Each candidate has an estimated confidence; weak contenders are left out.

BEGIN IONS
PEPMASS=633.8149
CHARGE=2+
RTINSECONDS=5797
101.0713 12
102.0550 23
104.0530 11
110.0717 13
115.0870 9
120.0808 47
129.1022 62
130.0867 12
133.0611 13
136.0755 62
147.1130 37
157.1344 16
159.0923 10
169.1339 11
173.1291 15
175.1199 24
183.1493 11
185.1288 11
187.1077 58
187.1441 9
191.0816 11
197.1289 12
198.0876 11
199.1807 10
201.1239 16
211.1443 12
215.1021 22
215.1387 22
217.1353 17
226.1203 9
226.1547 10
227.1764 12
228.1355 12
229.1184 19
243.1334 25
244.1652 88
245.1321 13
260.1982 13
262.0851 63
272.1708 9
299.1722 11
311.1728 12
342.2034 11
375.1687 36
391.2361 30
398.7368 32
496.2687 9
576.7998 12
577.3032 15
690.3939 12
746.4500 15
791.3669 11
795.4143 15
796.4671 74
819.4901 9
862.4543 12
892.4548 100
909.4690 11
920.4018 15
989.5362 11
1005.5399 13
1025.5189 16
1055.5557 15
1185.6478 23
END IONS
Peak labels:
| m/z | ion |
|---|---|
| 147.1130 | y1 +K |
| 260.1982 | y2 +L |
| 795.4143 | y6 |
| 892.4548 | y7 +P |
| 1005.5399 | y8 +L |
| 262.0851 | b2 +M[+15.9949]N |
| 375.1687 | b3 +L |
| 129.1022 | y1-H2O |
| 130.0867 | y1-NH3 |
| 198.0876 | b2-CH4SO |
| 311.1728 | b3-CH4SO |
| 102.0550 | Imm-E |
| 104.0530 | Imm-M |
| 136.0755 | Imm-Y |
| 159.0923 | Imm-W |
Rank 1: M[+15.9949]NLPGYEWLK (99%)
Modifications: oxidation on M1 | Chemical formula: C59H87N13O16S | Theoretical neutral mass: 1265.6114 Da | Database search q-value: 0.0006 | Order not fixed by the main ion series: M1-N2, G5-W8

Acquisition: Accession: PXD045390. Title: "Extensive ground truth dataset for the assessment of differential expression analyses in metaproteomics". The proteins underwent trypsin digestion. Instrument used: Orbitrap Exploris 480. Fragmentation used: HCD.